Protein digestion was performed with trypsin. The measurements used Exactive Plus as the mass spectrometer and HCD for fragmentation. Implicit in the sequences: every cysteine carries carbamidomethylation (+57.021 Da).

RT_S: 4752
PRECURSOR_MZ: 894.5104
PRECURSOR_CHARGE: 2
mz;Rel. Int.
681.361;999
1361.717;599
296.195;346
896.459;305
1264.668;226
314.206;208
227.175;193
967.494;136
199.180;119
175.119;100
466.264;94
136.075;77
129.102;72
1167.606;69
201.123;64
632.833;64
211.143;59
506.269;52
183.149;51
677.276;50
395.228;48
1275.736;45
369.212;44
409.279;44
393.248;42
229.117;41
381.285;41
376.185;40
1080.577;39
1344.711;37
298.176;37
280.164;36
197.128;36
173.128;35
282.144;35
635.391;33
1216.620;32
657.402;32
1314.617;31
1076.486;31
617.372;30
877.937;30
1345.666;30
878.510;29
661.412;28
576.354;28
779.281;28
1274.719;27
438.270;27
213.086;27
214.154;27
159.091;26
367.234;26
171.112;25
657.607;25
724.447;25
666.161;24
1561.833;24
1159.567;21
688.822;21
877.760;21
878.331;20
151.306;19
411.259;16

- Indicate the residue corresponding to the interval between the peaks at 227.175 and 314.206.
  It works out to 87.031, which fits serine (S) (residue mass 87.032).

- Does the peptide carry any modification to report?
  No, none to report.

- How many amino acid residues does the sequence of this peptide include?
  It contains 17 residues.

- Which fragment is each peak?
  y1 +R at 175.12 | y8 at 896.46 | y9 +A at 967.49 | y10 +L at 1080.58 | y11 +S at 1167.61 | y12 +P at 1264.67 | y12++ at 632.83 | y13 +P at 1361.72 | y13++ at 681.36 | y15 +SL at 1561.83 | b2 +LL at 227.18 | b3 +S at 314.21 | b3-H2O at 296.20 | b4-H2O at 409.28 | a2 at 199.18 | int. LS-CO at 173.13 | int. LP-CO at 183.15 | int. LS at 201.12 | int. LP at 211.14 | int. SLP-H2O at 280.16 | int. PPS at 282.14 | int. SLP at 298.18 | int. PSLA at 369.21 | int. SLPP at 395.23 | int. LSLP at 411.26 | int. PPSLA at 466.26

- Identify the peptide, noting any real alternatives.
  1. LLSLPPSLAPTFGAFTR (near certain)

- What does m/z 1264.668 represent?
  Ion y12 is the peak at m/z 1264.668: the last 12 residues (PSLAPTFGAFTR), charge 1+.

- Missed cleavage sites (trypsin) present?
  None.